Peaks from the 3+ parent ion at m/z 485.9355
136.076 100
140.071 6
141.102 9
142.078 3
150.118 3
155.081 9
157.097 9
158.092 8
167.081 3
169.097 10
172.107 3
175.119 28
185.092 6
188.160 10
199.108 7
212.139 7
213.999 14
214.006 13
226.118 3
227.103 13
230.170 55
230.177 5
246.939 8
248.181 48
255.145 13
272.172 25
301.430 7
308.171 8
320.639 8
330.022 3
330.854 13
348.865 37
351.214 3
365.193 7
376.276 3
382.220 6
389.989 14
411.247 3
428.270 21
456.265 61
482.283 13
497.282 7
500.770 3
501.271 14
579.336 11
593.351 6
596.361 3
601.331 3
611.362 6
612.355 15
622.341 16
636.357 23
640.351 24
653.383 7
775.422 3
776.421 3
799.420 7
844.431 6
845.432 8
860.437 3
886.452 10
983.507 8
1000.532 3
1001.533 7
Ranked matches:
* [TMT6plex]-PEPSYGPARPR, firm
Molecular formula: C62[13C]4H103N18[15N]O18 | Precursor mass error: +0.9 ppm | Matched intensity: 65% | Organism: Mus musculus | Specificity: one end was not made by the enzyme | Stretches of unproven order: P1-E2, P3-S4, P7-A8
Peak labels:
136.08  Y immonium
141.10  PA-CO internal
155.08  GP internal
157.10  PS-CO internal
158.09  y1-NH3
167.08  PS-H2O internal
169.10  PA internal
175.12  y1
185.09  PS internal
199.11  EP-CO internal
226.12  GPA internal
227.10  EP internal
230.17  intact tag
255.15  y2-NH3
272.17  y2
382.22  GPAR internal
411.25  y3-NH3
428.27  y3
456.27  b2
482.28  y4-NH3
500.77  y9^2
579.34  y5-NH3
596.36  y5
612.36  a4
622.34  b4-H2O
636.36  y6-NH3
640.35  b4
653.38  y6
799.42  y7-NH3
860.44  b6
886.45  y8-NH3
983.51  y9-NH3
1000.53  y9

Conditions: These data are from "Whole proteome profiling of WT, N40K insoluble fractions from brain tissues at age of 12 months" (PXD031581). The sample material stems from Mus musculus. Sample details: run type: fraction series; material: hippocampus; time: 12 months of age; extract: RIPA-insoluble fraction (8 M urea, 2% SDS); tmt mix: wild type and N40K transgenic; fraction: 29. Proteins were cut into peptides with trypsin. Recorded with HCD fragmentation (instrument: Q Exactive HF).